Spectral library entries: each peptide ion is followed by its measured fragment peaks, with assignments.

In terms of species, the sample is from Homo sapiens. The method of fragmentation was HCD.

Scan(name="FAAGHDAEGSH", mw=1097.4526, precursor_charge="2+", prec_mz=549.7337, peak_mz=np.array([149.045, 156.077, 167.056, 175.119, 191.118, 195.088, 219.113, 221.085, 225.043, 225.098, 239.095, 243.109, 295.104, 299.062, 300.130, 313.115, 355.071, 369.123, 376.652, 387.646, 405.162, 440.684, 468.853, 476.201, 486.241, 500.207, 501.567, 507.243, 540.727, 541.777, 615.236, 656.823, 688.821, 725.282, 738.355, 752.294, 809.321, 810.313, 880.354, 971.470]), I=np.array([0.04, 0.37, 0.10, 0.05, 0.20, 0.04, 0.20, 0.28, 0.34, 0.05, 1.00, 0.04, 0.15, 0.32, 0.06, 0.05, 0.05, 0.34, 0.15, 0.04, 0.11, 0.34, 0.12, 0.16, 0.04, 0.05, 0.04, 0.04, 0.04, 0.05, 0.21, 0.13, 0.04, 0.04, 0.04, 0.06, 0.06, 0.05, 0.16, 0.05]), ann=["", "y_1", "", "", "a_2", "", "b_2", "", "", "y_2-H2O", "", "y_2", "", "", "y_3", "", "", "", "y_7(2+)", "", "y_8(2+)", "y_9(2+)", "", "y_10(2+)", "", "y_5", "", "", "precursor-H2O(2+)", "", "y_6", "", "", "", "", "y_7", "y_8", "", "y_9", ""])
Match probability: 0.99

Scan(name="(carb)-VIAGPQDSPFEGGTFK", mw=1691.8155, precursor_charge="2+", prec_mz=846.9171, peak_mz=np.array([101.071, 110.072, 115.087, 120.081, 127.087, 129.102, 130.086, 143.082, 147.113, 155.082, 159.092, 172.108, 175.119, 185.129, 185.165, 198.124, 226.119, 228.171, 237.135, 242.150, 243.146, 256.166, 283.140, 294.181, 327.203, 341.146, 374.171, 428.177, 452.250, 485.199, 509.272, 620.303, 638.314, 785.386, 864.427, 882.438, 969.467, 1084.494, 1195.529, 1309.605]), I=np.array([0.24, 0.14, 0.66, 0.25, 0.28, 0.23, 0.09, 0.58, 0.30, 0.13, 0.11, 0.08, 0.10, 0.09, 0.08, 0.10, 0.44, 0.12, 0.08, 0.18, 0.09, 1.00, 0.12, 0.16, 0.27, 0.23, 0.14, 0.15, 0.07, 0.08, 0.44, 0.10, 0.23, 0.13, 0.16, 0.87, 0.41, 0.41, 0.08, 0.11]), ann=["immonium Q", "", "a_1", "immonium F", "GP-CO internal", "y_1-H2O", "y_1-NH3", "b_1", "y_1", "GP internal", "", "", "", "IA internal", "", "PQ-CO internal", "PQ internal", "a_2", "", "IAG internal", "", "b_2", "GPQ internal", "y_2", "b_3", "PQD internal", "PFE internal", "PQDS internal", "y_4", "", "y_5", "y_6-H2O", "y_6", "y_7", "y_8-H2O", "y_8", "y_9", "y_10", "y_11-NH3", "y_12"])
Match probability: 0.99

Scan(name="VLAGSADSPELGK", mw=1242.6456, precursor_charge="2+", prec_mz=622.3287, peak_mz=np.array([120.081, 129.102, 146.193, 147.113, 157.134, 185.129, 185.165, 204.135, 213.160, 216.099, 218.151, 262.142, 274.121, 283.146, 284.199, 292.131, 317.219, 342.839, 357.476, 387.206, 418.272, 488.195, 543.320, 615.875, 630.348, 680.504, 713.219, 745.373, 746.395, 816.433, 875.953, 903.470, 931.488, 960.468, 1013.526, 1031.318, 1031.502, 1074.273, 1089.461, 1098.878]), I=np.array([0.06, 0.03, 0.04, 0.08, 0.03, 0.10, 1.00, 0.18, 0.65, 0.04, 0.10, 0.04, 0.03, 0.05, 0.04, 0.09, 0.08, 0.04, 0.05, 0.06, 0.08, 0.04, 0.11, 0.04, 0.16, 0.04, 0.04, 0.16, 0.06, 0.13, 0.06, 0.12, 0.05, 0.41, 0.08, 0.07, 0.83, 0.04, 0.05, 0.04]), ann=["", "y_1-H2O", "", "y_1", "LA-CO internal", "LA internal", "a_2", "y_2", "b_2", "AGS internal", "", "", "", "", "b_3", "", "y_3", "", "", "", "", "", "y_5", "", "y_6", "", "", "y_7", "", "", "", "", "", "y_10", "", "", "y_11", "", "", ""])
Match probability: 0.99